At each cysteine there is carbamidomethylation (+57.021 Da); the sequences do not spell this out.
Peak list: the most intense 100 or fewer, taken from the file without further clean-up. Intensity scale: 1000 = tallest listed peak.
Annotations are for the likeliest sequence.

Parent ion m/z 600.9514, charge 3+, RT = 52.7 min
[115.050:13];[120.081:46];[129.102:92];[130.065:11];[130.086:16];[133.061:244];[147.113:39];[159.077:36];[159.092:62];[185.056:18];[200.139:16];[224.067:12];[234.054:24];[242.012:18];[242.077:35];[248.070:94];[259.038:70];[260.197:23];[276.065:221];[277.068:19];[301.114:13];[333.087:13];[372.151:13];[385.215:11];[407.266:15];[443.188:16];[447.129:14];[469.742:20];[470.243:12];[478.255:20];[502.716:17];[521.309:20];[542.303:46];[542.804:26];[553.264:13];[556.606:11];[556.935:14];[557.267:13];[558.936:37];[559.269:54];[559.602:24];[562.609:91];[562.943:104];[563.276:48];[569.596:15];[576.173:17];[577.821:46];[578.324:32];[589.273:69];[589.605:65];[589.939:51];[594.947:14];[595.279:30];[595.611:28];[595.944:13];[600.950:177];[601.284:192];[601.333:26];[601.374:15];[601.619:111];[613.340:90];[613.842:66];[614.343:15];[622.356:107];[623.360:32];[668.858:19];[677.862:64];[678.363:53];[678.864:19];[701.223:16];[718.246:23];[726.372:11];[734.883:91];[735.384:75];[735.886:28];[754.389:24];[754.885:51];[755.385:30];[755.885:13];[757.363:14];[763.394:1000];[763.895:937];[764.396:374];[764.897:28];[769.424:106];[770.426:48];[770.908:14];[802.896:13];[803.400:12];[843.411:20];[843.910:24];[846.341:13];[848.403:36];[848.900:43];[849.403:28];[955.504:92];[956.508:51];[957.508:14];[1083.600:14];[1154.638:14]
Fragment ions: 147.113: y1, 260.197: y2, 407.266: y3, 521.309: y4, 622.356: y5, 769.424: y6, 385.215: y6^2+, 955.504: y7, 478.255: y7^2+, 1083.600: y8, 542.303: y8^2+, 1154.638: y9, 577.821: y9^2+, 613.340: y10^2+, 677.862: y11^2+, 734.883: y12^2+, 763.394: y13^2+, 843.411: y14^2+, 562.609: y14^3+, 276.065: b2, 333.087: b3, 447.129: b4, 576.173: b5, 718.246: b7, 846.341: b8, 129.102: y1-H2O, 130.086: y1-NH3, 469.742: y7-NH3^2+, 668.858: y11-H2O^2+, 726.372: y12-NH3^2+, 754.389: y13-H2O^2+, 754.885: y13-NH3^2+, 701.223: b7-NH3, 248.070: a2, 594.947: precursor-H2O^3+, 595.279: precursor-NH3^3+, 600.950: precursor^3+, 200.139: internal AK, 301.114: internal GNE, 372.151: internal GNEA, 120.081: immonium F, 159.092: immonium W, 277.068: b2 iso1, 470.243: y7-NH3^2+ iso1, 542.804: y8^2+ iso1, 562.943: y14^3+ iso1, 563.276: y14^3+ iso2, 578.324: y9^2+ iso1, 595.611: precursor-NH3^3+ iso1, 595.944: precursor-NH3^3+ iso2, 601.284: precursor^3+ iso1, 601.619: precursor^3+ iso2, 613.842: y10^2+ iso1, 614.343: y10^2+ iso2, 623.360: y5 iso1, 678.363: y11^2+ iso1, 678.864: y11^2+ iso2, 735.384: y12^2+ iso1, 735.886: y12^2+ iso2, 755.385: y13-NH3^2+ iso1, 755.885: y13-NH3^2+ iso2, 763.895: y13^2+ iso1, 764.396: y13^2+ iso2, 764.897: y13^2+ iso3, 770.426: y6 iso1, 843.910: y14^2+ iso1, 956.508: y7 iso1, 957.508: y7 iso2
Candidates, best first: {"DCGNEAAKWFTNFLK": "99%"}
Modified residues: only the fixed ones
Monoisotopic mass: 1799.8301 Da
Mass error: +1.3 ppm
Intensity explained: 83%
Observed mass: 1799.832 Da
Order taken from the database: none

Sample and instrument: The data were collected using HCD fragmentation. No biological sample was used; the peptides were synthesised.